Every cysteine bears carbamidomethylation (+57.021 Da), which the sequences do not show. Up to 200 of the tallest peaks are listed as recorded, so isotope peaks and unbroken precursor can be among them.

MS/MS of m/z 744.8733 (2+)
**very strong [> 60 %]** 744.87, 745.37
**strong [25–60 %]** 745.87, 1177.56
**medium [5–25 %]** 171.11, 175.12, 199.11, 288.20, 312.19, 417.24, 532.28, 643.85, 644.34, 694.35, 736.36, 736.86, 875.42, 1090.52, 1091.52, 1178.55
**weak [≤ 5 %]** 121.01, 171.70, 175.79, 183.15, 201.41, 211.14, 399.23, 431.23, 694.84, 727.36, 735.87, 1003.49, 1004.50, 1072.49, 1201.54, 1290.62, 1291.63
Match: TPLSSQSQQTQQR
Chance of being right: 99%
PTMs: none
Chemical formula: C59H101N21O24
Calculated monoisotopic mass: 1487.7328 Da
Explained intensity: 83%
Observed mass: 1487.732 Da
Order taken from the database: S7-Q9
Explained peaks: 171.11 -> a2; 175.12 -> y1; 183.15 -> int(PL-CO); 199.11 -> b2; 211.14 -> int(PL); 312.19 -> b3; 399.23 -> b4; 431.23 -> y3; 532.28 -> y4; 694.35 -> y12++; 694.84 -> y12++ iso1; 735.87 -> precursor-H2O++; 736.36 -> precursor-NH3++; 736.86 -> precursor-NH3++ iso1; 744.87 -> precursor++; 745.37 -> precursor++ iso1; 745.87 -> precursor++ iso2; 875.42 -> y7; 1003.49 -> y8; 1004.50 -> y8 iso1; 1072.49 -> y9-H2O; 1090.52 -> y9; 1091.52 -> y9 iso1; 1177.56 -> y10; 1290.62 -> y11; 1291.63 -> y11 iso1

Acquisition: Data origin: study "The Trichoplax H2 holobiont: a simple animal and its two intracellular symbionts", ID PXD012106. Organism(s): Trichoplax sp. H2. Recorded for this sample: material: whole animals. Protein digestion was performed with trypsin. Acquisition details: instrument Q Exactive, fragmentation HCD.